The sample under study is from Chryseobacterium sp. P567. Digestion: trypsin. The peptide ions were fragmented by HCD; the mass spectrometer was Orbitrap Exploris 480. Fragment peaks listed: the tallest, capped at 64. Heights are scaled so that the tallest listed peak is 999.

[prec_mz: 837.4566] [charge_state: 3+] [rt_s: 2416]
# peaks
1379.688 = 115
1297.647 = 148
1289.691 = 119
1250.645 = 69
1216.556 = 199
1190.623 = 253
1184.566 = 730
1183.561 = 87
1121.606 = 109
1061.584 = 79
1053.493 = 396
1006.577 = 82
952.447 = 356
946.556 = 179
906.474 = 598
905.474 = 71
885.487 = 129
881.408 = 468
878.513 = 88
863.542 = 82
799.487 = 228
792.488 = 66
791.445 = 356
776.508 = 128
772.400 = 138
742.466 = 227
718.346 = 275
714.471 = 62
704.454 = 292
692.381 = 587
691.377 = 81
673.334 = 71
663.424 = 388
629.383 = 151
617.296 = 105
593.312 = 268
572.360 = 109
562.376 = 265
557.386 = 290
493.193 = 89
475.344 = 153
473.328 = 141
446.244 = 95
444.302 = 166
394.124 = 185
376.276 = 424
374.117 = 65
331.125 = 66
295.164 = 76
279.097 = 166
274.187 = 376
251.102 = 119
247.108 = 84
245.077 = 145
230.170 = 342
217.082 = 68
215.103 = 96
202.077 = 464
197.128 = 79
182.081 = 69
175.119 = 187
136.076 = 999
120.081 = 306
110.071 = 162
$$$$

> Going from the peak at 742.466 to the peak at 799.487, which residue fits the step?
Gap of 57.021 observed, consistent with residue mass 57.021 for glycine (G).

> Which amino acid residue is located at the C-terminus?
It is lysine (K).

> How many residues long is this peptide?
It has 19 residues.

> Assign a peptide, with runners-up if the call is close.
[+229.1629]-TLQGLGFNEVMNNSLTSVK[+229.1629]
Certainty: 90%

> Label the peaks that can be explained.
376.276 y1+
475.344 y2+
562.376 y3+
663.424 y4+
776.508 y5+
863.542 y6+
444.302 b2+
572.360 b3+
629.383 b4+
742.466 b5+
799.487 b6+
946.556 b7+
714.471 a5+
120.081 imm. F
230.170 whole tag

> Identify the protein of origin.
Phenylalanine--tRNA ligase beta subunit (pheT, A0A411DMG8, Chryseobacterium indologenes), residues 517 to 535.